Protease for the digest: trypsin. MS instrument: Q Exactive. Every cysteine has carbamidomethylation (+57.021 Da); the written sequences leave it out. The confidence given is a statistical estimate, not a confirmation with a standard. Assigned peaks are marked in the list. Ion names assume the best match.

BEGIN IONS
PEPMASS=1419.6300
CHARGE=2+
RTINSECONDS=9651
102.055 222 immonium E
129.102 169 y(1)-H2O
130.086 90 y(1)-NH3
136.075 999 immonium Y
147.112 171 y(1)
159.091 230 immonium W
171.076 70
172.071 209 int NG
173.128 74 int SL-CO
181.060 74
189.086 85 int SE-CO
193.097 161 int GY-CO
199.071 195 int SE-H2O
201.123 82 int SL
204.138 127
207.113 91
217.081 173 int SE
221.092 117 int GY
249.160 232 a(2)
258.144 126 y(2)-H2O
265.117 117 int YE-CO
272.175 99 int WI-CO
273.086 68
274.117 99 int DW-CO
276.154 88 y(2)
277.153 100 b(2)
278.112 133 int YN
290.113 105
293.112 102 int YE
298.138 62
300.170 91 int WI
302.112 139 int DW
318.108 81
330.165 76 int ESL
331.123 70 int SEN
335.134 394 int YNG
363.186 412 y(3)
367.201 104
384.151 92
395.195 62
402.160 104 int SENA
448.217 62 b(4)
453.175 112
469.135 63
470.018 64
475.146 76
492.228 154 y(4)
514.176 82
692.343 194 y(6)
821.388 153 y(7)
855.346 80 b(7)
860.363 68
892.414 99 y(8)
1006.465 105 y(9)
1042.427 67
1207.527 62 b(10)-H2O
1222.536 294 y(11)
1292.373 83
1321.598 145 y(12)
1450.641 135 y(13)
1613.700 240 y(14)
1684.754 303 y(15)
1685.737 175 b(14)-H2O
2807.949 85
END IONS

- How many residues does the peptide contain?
  The peptide has 24 residues.

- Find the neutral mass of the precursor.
  The m/z less the proton mass (1.00728), all multiplied by 2, is 2837.245 Da.

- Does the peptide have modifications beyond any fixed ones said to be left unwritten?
  None to report.

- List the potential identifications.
  IYNGYEDWIAYEVSENAESLESEK, 0.99

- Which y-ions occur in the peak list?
  y1, y2, y3, y4, y6, y7, y8, y9, y11, y12, y13, y14 and y15.

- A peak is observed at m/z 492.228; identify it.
  You are looking at y(4) at m/z 492.228, which corresponds to the last 4 residues (ESEK), charge 1+.

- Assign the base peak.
  The ion observed at m/z 136.075 is immonium Y. It represents the immonium ion of tyrosine.

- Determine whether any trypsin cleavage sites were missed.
  Zero.